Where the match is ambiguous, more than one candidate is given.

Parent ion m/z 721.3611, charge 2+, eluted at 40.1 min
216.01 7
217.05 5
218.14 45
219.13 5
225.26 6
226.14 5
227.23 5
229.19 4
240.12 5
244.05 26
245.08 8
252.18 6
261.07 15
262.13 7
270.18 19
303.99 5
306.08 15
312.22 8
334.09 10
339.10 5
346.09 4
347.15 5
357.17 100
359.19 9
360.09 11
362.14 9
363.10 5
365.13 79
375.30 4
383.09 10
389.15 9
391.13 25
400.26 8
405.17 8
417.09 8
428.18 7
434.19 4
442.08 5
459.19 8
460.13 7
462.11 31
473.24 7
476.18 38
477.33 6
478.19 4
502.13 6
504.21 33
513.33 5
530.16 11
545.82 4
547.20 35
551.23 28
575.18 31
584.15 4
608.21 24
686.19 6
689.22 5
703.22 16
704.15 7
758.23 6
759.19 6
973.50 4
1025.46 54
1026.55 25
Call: GVIM[+15.9949]PGTGEVYFR 0.90
PTMs: oxidation on M4; Formula: C65H100N16O19S; Calculated mass: 1440.7071 Da; Matched intensity: 14%; Backbone bonds with an ion: 3 of 12; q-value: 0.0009; Protein match: Oligopeptide-binding protein OppA (oppA, P24141); Position in protein: 528-540; Observed mass: 1440.708 Da
Peak annotations: 252.18 b3-H2O; 270.18 b3; 389.15 a4; 417.09 b4; 513.33 y9(2+); 584.15 y4; 1025.46 y9; 1026.55 y9 isotope

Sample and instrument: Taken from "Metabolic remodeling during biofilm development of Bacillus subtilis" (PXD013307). organism=Bacillus subtilis subsp. subtilis NCIB 3610 = ATCC 6051 = DSM 10. Experimental condition: strain: NCIB 3610; material: pellicle biofilm cells; time: 28 h. The protein sample was treated with trypsin for digestion. The technique used to fragment the peptides was HCD. Expect fragment mass errors of up to 0.5 m/z.